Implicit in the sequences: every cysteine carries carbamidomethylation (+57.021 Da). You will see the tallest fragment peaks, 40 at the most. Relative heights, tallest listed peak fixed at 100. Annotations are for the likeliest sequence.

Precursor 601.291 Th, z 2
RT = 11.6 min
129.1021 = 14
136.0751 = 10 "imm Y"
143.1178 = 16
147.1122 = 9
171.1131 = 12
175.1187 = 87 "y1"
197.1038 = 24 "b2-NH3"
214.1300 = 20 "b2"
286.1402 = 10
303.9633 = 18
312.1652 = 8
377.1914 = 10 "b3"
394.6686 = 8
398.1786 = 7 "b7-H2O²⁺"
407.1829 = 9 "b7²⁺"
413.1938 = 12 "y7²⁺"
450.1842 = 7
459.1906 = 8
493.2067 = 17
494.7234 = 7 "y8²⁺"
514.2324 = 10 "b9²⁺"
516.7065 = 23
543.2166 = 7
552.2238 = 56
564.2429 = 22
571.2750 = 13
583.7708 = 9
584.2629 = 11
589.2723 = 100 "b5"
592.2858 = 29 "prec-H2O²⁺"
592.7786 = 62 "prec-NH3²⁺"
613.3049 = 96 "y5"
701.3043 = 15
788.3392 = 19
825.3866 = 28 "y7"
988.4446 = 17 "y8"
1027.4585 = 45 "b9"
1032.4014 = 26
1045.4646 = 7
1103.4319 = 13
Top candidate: GRYPDHSVDR [confident]
Modifications: none | Backbone bonds with an ion: 5 of 9 | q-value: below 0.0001 | Protein match: Scaffold attachment factor B1 (SAFB, Q15424) | Location: 755-764

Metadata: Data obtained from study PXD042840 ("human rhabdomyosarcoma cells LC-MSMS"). Organism of origin: Homo sapiens. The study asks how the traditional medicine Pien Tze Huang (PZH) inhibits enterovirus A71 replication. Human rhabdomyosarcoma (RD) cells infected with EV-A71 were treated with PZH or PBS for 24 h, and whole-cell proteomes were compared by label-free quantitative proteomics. Experimental condition: run type: blank. Enzyme used for proteolysis: trypsin. Acquired on Q Exactive HF with HCD.